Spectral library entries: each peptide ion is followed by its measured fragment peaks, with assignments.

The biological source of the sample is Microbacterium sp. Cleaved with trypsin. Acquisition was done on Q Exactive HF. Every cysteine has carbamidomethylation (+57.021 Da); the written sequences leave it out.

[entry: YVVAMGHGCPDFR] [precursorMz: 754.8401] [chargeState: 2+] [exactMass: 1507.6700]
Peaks
1246.5703: 17
1147.4735: 51 [y10]
1097.5636: 55
1076.4398: 24 [y9]
945.4018: 46 [y8]
888.3647: 21 [y7]
751.3186: 19 [y6]
412.1835: 14
362.2071: 19 [b3]
322.1873: 100 [y2]
263.1396: 51 [b2]
235.1444: 62 [a2]
136.0758: 26 [imm. Y]
Certainty: 0.99

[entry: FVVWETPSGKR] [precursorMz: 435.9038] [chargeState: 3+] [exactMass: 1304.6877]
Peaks
774.4113: 22 [y7]
756.4016: 2 [y7-H2O]
743.4496: 3
645.3659: 15 [y6]
644.3538: 11
544.3207: 18 [y5]
447.2675: 2 [y4]
416.2601: 2
316.1305: 2 [int. WE]
302.4843: 3
286.1555: 11 [int. VW]
258.1612: 12 [int. VW-CO]
247.1442: 12 [b2]
244.1665: 3
221.1293: 2
219.1496: 47 [a2]
200.1400: 10
187.0874: 7
185.1659: 2
183.1131: 2
175.1192: 12 [y1]
173.1294: 2
171.1498: 2
159.0915: 16 [imm. W]
158.0613: 2
157.1346: 2
147.1131: 2
140.0376: 2
136.0762: 2
132.0812: 3
130.0656: 6
129.1027: 8
127.0869: 21
120.0811: 100 [imm. F]
110.0720: 4
102.0561: 3 [imm. E]
100.1126: 10
Certainty: 0.99

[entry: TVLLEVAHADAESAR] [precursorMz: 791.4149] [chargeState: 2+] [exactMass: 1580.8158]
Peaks
1381.7144: 21 [y13]
1353.7488: 8
1331.6724: 11
1268.6290: 33 [y12]
1155.5416: 52 [y11]
1107.5376: 25
1071.6257: 12
1026.4993: 45 [y10]
994.4671: 32
970.5792: 20
927.4255: 100 [y9]
870.4995: 40
866.3981: 39
856.3906: 60 [y8]
800.4746: 10
799.4691: 9
765.3527: 28
719.3348: 41 [y7]
686.3845: 22
648.2963: 26 [y6]
587.3115: 45
556.3359: 11 [b5]
554.2949: 8
538.3298: 7 [b5-H2O]
533.2659: 37 [y5]
530.2928: 8
465.2463: 20
427.2921: 12 [b4]
384.1891: 12
366.1756: 11
356.2169: 8 [int. LLE]
333.1890: 12 [y3]
328.1883: 7
314.2071: 71 [b3]
283.1408: 45
277.0858: 8
259.0739: 9
255.1452: 6
251.1508: 21
243.1343: 12 [int. LE]
229.1183: 9 [int. EV]
227.1761: 12 [int. LL]
223.1553: 31
209.1016: 7 [int. AH]
201.1232: 97 [b2]
199.1800: 9 [int. LL-CO]
199.1437: 23
175.1193: 30 [y1]
173.1285: 62 [a2]
171.1495: 21
156.0768: 12
155.0815: 11
147.1128: 6
129.1023: 10
110.0719: 29 [imm. H]
Certainty: 0.99

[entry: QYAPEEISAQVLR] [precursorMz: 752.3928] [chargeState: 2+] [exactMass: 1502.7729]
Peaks
1212.6583: 34 [y11]
1158.5735: 22
1141.6207: 100 [y10]
1097.5363: 21
1044.5681: 13 [y9]
1043.5485: 5
1000.4851: 10
986.4877: 4
943.4525: 7
940.5313: 6
915.5267: 22 [y8]
869.4930: 10
868.4927: 7
859.4301: 5
856.4285: 8
786.4830: 19 [y7]
757.3641: 19
743.3893: 5 [precursor-H2O^2]
698.3827: 8
686.3252: 10
673.3989: 30 [y6]
644.3349: 7
586.3678: 6 [y5]
571.3176: 4 [y10^2]
523.2682: 6
469.2297: 4 [int. PEEI]
363.1662: 34 [b3]
356.1450: 23 [int. PEE]
347.2284: 5
346.1381: 9 [b3-NH3]
345.1556: 17 [b3-H2O]
292.1288: 24 [b2]
288.2034: 6 [y2]
286.1757: 4
284.1960: 6
275.1021: 12 [b2-NH3]
274.1185: 22 [b2-H2O]
272.1714: 11
264.1338: 27 [a2]
247.1077: 17
246.1241: 19
243.1340: 5 [int. EI]
242.1134: 5
240.0977: 11
234.1451: 13
227.1021: 18 [int. PE]
224.1031: 5
199.1078: 10 [int. PE-CO]
197.1290: 4
196.1446: 4
175.1189: 18 [y1]
173.0911: 6
171.1126: 20
169.0973: 4 [int. AP]
155.0815: 9
147.1125: 10
145.0973: 8
143.1178: 15
141.1026: 4 [int. AP-CO]
136.0760: 11 [imm. Y]
130.0862: 4
129.1025: 7
120.0812: 4
110.0718: 5
Certainty: 0.99